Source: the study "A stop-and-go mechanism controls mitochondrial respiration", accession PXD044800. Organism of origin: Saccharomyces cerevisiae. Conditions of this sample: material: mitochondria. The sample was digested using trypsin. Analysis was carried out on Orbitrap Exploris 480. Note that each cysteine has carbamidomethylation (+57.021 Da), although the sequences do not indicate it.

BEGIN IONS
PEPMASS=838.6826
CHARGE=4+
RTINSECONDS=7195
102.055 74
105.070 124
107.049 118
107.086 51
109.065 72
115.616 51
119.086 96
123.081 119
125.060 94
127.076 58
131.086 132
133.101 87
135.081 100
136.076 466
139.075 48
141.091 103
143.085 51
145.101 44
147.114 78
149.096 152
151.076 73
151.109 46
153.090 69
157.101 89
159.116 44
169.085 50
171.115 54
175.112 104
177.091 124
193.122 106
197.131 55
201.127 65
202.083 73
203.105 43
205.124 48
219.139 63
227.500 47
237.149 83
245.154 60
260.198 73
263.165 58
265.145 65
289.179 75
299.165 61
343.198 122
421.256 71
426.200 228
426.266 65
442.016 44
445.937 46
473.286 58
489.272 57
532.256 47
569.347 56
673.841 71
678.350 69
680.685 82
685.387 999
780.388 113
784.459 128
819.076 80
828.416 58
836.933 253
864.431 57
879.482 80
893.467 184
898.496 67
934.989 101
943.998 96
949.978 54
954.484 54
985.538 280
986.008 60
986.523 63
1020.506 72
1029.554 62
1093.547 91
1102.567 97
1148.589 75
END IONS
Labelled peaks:
685.39,y6
136.08,immonium Y
985.54,y9
836.93,b15^2
426.20,int(PVND)
893.47,b16^2
784.46,y7
343.20,y6^2
780.39,b14^2
934.99,b17-H2O^2
1102.57,b20^2
944.00,b17^2
1093.55,b20-H2O^2
147.11,y1
1148.59,y10
102.06,immonium E
202.08,int(SN)
260.20,y2
673.84,y12-H2O^2
678.35,b6
898.50,y8
986.01,b18-NH3^2
828.42,b15-NH3^2
489.27,y4
197.13,int(VP)
171.12,b2
203.11,int(TT)
Top hit: LGSEYKPNKDELNALLTTSEYSNVPVNDIK (prob. 90%)
Modified residues: none | Molecular formula: C147H235N37O52 | Precursor mass error: +3.9 ppm | Intensity explained: 52% | From protein: Small ribosomal subunit protein mS35 (RSM24, Q03976) | Protein positions: 76-105 | Organism: Saccharomyces cerevisiae